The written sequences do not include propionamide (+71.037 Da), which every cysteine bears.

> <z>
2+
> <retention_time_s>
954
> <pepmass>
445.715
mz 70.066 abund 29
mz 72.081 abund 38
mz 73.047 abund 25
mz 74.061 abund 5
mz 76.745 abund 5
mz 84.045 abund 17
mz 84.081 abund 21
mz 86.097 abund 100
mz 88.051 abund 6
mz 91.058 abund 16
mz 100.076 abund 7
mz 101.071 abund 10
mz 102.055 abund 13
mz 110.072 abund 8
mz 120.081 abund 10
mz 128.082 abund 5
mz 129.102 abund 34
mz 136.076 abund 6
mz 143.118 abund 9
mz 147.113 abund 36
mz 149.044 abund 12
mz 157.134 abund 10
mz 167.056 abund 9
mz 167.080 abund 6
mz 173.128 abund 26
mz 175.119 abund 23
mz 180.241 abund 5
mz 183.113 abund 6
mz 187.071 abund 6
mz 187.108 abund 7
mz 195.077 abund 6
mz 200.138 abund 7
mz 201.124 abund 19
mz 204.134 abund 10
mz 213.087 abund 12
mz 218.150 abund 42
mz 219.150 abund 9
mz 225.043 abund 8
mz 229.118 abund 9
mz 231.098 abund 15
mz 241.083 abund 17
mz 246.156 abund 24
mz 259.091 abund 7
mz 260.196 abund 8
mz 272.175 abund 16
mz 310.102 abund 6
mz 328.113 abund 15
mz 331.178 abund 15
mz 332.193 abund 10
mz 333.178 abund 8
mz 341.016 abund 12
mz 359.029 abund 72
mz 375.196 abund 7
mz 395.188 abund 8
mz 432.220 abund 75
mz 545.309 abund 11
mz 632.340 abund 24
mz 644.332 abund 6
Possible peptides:
1) EESLGEAR - 99%
Mods: none
Elemental formula: C35H59N11O16
Monoisotopic mass: 889.4141 Da
Matched intensity: 35%
Cleavages seen: 6 of 7
From protein: Spectrin beta chain (SPTBN2, A0AAA9TLS4)
Position in protein: 1086-1093
Taxon: Bos taurus
Neutral mass: 889.415 Da
Assignments: y1 = 175.119, y2 = 246.156, y3 = 375.196, y4 = 432.220, y5 = 545.309, y6 = 632.340, b2 = 259.091, b2-H2O = 241.083, b3-H2O = 328.113, a1 = 102.055, a2 = 231.098, imm E-H2O = 84.045, imm L/I = 86.097

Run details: This sample is of Bos taurus origin. Sample details: strain: German Holstein; material: kidney cortex and medulla; medium: total mixed ration, 15% crude protein. Digestion protease: trypsin. Note that the instrument was Q Exactive HF.